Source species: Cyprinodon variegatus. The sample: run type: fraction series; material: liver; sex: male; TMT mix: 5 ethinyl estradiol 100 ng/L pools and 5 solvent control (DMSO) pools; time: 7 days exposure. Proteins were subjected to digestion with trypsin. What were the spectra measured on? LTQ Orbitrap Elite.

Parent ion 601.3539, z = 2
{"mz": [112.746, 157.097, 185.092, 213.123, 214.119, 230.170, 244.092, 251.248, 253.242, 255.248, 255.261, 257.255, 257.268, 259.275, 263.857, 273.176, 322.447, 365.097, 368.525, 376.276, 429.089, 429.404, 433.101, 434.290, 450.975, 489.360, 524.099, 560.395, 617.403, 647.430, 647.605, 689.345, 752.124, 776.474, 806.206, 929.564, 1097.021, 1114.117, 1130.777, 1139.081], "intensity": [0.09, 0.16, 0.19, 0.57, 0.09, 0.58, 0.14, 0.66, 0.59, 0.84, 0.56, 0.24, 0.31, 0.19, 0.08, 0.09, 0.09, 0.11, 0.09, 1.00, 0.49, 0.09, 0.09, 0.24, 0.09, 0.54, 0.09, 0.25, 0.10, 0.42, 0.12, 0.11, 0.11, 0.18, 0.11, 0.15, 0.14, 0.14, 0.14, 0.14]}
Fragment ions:
376.28 → y1 +K(tmt)
489.36 → y2 +L
560.40 → y3 +A
647.43 → y4 +S
776.47 → y5 +E
213.12 → b2 +(ac)-AV
230.17 → tag ion
Interpretation: (ac)-AVVNESALK(tmt) - firm
PTMs: acetylation on the N-terminus and a TMT 6/10/11-plex tag on K9
Molecular formula: C50[13C]4H93N12[15N]O17
Calculated mass: 1200.6917 Da
Precursor error: +1.3 ppm
Backbone bonds with an ion: 6 of 8